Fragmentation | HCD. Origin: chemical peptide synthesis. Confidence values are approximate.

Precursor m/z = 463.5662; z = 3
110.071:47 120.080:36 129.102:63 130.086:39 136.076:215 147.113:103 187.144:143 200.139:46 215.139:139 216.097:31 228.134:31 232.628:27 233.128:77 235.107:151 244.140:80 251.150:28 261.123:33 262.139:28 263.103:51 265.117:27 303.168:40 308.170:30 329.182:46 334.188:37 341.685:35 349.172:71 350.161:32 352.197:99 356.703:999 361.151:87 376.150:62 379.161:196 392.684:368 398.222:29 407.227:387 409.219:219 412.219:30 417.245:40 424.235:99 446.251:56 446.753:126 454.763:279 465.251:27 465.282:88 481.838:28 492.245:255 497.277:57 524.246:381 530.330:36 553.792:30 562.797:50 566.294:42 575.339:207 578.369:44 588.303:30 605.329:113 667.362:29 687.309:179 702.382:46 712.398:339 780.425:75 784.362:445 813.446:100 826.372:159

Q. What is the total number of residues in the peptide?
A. The peptide is 11 residues long.

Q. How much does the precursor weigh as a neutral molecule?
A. Multiplying (m/z − 1.00728) by 3 gives a neutral mass of 1387.677 Da.

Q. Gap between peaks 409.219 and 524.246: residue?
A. Gap 115.027: aspartate (D), residue mass 115.027.

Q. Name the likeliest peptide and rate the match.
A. {"YTNILPYDFSR": "99%"}

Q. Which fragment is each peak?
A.
| m/z | ion |
|---|---|
| 784.36 | y6 |
| 524.25 | y4 |
| 392.68 | y6 2+ |
| 492.25 | b4 |
| 409.22 | y3 |
| 136.08 | imm. Y |
| 379.16 | b3 |
| 687.31 | y5 |
| 605.33 | b5 |
| 361.15 | b3-H2O |
| 244.14 | y2-H2O |
| 376.15 | internal PYD |
| 329.18 | internal TNI |
| 702.38 | b6 |
| 120.08 | imm. F |
| 588.30 | b5-NH3 |
| 265.12 | b2 |

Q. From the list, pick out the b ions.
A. b2, b3, b4, b5 and b6.

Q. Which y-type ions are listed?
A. y3, y4, y5 and y6.

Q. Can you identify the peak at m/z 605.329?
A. m/z 605.329 = b5; the first 5 residues (YTNIL), charge 1+.